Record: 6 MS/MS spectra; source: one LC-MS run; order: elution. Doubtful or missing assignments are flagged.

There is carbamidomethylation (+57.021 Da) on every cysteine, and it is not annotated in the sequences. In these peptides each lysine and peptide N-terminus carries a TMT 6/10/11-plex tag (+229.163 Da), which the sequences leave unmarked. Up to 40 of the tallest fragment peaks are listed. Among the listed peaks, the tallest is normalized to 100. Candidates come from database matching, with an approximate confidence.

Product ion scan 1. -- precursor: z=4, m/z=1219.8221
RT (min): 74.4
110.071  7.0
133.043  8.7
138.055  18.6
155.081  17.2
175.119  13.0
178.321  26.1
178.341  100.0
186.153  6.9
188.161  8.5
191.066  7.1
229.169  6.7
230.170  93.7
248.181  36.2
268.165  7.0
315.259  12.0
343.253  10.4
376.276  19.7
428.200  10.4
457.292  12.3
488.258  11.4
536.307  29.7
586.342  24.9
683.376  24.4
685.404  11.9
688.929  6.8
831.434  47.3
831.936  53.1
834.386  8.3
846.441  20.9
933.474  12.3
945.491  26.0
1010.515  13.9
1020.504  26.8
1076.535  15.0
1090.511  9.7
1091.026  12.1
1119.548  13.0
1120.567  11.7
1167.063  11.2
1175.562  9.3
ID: LNEVSQKCEDIDECSTIPGICEGGECTNTVSSYFCK isolated at M+2
Reliability: leaning, 80%
Next best: LNEVSQKCEDIDECSTIPGICEGGECTN(+0.98)TVSSYFCK isolated at M+1 (doubtful, 10%)
Observed mass: 4875.259 Da (M+2 peak)
Labelled peaks (first sequence):
- imm. C(cam), 133.043
- cleaved tag, 230.170
- internal-IPG, 268.165
- a1, 315.259
- b1, 343.253
- y1, 376.276
- internal-PGIC, 428.200
- y2, 536.307
- b3, 586.342
- y3, 683.376
- b4, 685.404
- b10++, 831.434
- b10++ iso1, 831.936
- y4, 846.441
- y5, 933.474
- b12++, 945.491
- y6, 1020.504
- b16-NH3++, 1175.562

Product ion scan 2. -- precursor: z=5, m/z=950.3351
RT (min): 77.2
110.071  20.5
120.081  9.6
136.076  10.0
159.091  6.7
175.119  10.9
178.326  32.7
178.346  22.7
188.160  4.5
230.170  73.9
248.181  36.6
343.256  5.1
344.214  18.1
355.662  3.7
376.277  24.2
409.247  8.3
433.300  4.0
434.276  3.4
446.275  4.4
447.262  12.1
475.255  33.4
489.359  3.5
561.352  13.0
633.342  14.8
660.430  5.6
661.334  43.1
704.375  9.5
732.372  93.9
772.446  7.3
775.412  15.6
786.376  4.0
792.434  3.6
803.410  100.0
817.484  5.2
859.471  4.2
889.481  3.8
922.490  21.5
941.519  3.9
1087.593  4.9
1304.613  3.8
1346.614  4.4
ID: INVTDSLDLTTLSIKETHKDDGGQYGITVANVVGQK isolated at M+1
Reliability: tentative, 55%
Observed mass: 4746.639 Da (M+1 peak)
Labelled peaks:
- imm. H, 110.071
- imm. Y, 136.076
- cleaved tag, 230.170
- b1, 343.256
- y1, 376.277
- y3, 561.352
- y4, 660.430
- b5, 772.446
- b6, 859.471
- b8, 1087.593

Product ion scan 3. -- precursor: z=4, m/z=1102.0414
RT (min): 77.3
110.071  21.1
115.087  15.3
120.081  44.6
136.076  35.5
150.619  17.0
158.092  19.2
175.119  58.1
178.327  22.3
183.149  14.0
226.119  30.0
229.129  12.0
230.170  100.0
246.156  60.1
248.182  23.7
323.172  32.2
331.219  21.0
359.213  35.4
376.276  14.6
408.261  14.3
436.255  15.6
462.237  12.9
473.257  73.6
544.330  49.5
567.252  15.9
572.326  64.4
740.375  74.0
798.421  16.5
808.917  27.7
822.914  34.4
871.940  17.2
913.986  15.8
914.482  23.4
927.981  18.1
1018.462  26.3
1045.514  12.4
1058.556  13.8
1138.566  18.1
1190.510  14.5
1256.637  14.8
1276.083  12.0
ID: ENVPENSRPATGYPLPPQIFNESQYRGDYDAFFEAR isolated at M+1
Reliability: tentative, 55%
Next best: ENVPENSRPATGYPLPPQIFN(+0.98)ESQYRGDYDAFFEAR (doubtful, 20%); ENVPENSRPATGYPLPPQIFNESQ(+0.98)YRGDYDAFFEAR (doubtful, 5%); ENVPENSRPATGYPLPPQ(+0.98)IFNESQYRGDYDAFFEAR (doubtful, 5%)
Observed mass: 4404.136 Da (M+1 peak)
Labelled peaks (first sequence):
- imm. F, 120.081
- imm. Y, 136.076
- y1-NH3, 158.092
- y1, 175.119
- internal-PQ, 226.119
- y2-NH3, 229.129
- cleaved tag, 230.170
- y2, 246.156
- internal-PPQ, 323.172
- a1, 331.219
- b1, 359.213
- internal-LPPQ, 436.255
- b2, 473.257
- a3, 544.330
- y9++, 567.252
- b3, 572.326
- y6, 740.375
- b5, 798.421
- b13++, 822.914
- b15++, 927.981
- y8, 1018.462
- b8-NH3, 1138.566
- y10, 1190.510

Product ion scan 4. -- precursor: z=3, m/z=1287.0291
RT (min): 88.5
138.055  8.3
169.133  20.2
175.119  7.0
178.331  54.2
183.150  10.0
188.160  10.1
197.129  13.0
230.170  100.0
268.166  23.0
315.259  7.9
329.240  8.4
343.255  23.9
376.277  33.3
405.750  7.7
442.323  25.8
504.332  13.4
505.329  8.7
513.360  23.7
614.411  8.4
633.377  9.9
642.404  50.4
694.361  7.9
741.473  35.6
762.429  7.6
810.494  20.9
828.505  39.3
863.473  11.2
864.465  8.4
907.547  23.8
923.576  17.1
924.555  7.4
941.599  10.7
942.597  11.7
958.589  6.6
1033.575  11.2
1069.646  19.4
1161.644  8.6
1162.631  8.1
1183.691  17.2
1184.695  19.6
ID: LVAEVSLQNPLPVALEGCTFTVEGAGLTEEQK isolated at M+1
Reliability: confident, 98%
Observed mass: 3858.065 Da (M+1 peak)
Labelled peaks:
- internal-PV-CO, 169.133
- internal-PV, 197.129
- cleaved tag, 230.170
- internal-PVA, 268.166
- a1, 315.259
- b1, 343.255
- y1, 376.277
- b2, 442.323
- y2, 504.332
- b3, 513.360
- a4, 614.411
- y3, 633.377
- b4, 642.404
- b5, 741.473
- y4, 762.429
- b6-H2O, 810.494
- b6, 828.505
- y5, 863.473
- b7-H2O, 923.576
- b7, 941.599
- b7 iso1, 942.597
- y7, 1033.575
- b8, 1069.646
- y9, 1161.644
- b9, 1183.691
- b9 iso1, 1184.695

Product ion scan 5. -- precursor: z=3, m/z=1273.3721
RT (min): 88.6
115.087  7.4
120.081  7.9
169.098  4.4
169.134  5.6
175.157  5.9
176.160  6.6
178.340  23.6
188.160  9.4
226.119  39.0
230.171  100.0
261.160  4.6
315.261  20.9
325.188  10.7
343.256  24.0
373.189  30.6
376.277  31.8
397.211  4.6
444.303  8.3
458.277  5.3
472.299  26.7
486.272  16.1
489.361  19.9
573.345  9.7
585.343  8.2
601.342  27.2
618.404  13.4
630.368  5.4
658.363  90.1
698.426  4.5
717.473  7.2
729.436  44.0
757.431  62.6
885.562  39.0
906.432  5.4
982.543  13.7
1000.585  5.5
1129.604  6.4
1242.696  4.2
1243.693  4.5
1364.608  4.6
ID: IEEGVPQFLVLISSGKSDDEVDDPAVELK isolated at M+2
Reliability: confident, 99%
Observed mass: 3817.094 Da (M+2 peak)
Labelled peaks:
- imm. F, 120.081
- internal-PA, 169.098
- internal-PQ, 226.119
- cleaved tag, 230.171
- internal-FL, 261.160
- a1, 315.261
- internal-VPQ, 325.188
- b1, 343.256
- internal-PQF, 373.189
- y1, 376.277
- internal-PAVE, 397.211
- a2, 444.303
- b2, 472.299
- internal-PQFL, 486.272
- y2, 489.361
- a3, 573.345
- internal-PQFLV, 585.343
- b3, 601.342
- y3, 618.404
- a4, 630.368
- b4, 658.363
- internal-PQFLVL, 698.426
- y4, 717.473
- a5, 729.436
- b5, 757.431
- y6, 885.562
- b7, 982.543
- y7, 1000.585
- b8, 1129.604
- b9, 1242.696
- b9 iso1, 1243.693

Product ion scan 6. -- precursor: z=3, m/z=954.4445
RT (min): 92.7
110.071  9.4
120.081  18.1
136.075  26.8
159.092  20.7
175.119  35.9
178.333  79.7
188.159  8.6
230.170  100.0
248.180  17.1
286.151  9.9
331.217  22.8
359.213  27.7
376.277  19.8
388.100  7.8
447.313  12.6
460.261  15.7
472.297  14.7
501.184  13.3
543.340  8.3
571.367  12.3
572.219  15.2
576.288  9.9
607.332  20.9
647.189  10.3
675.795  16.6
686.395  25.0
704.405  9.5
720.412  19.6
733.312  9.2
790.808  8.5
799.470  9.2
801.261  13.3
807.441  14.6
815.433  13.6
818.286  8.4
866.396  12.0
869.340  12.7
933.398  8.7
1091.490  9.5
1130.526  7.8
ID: ELVDEEADEAYELLSQAESWQR + a sodium ion in place of a proton (+21.982 Da) (site open)
Reliability: tentative, 40%
Observed mass: 2860.312 Da
Labelled peaks:
- imm. Y, 136.075
- imm. W, 159.092
- y1, 175.119
- cleaved tag, 230.170
- y2-NH3, 286.151
- a1, 331.217
- b1, 359.213
- b2, 472.297
- b3, 571.367
- y4, 576.288
- b4, 686.395
- b5, 815.433
- y14++, 866.396
- b8, 1130.526

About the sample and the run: The material is from Homo sapiens. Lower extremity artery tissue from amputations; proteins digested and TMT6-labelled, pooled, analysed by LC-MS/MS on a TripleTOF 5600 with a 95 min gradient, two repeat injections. Experimental condition: material: lower extremity artery. Proteins were subjected to digestion with trypsin. Fragmentation was carried out by HCD, with TripleTOF 5600 as the instrument.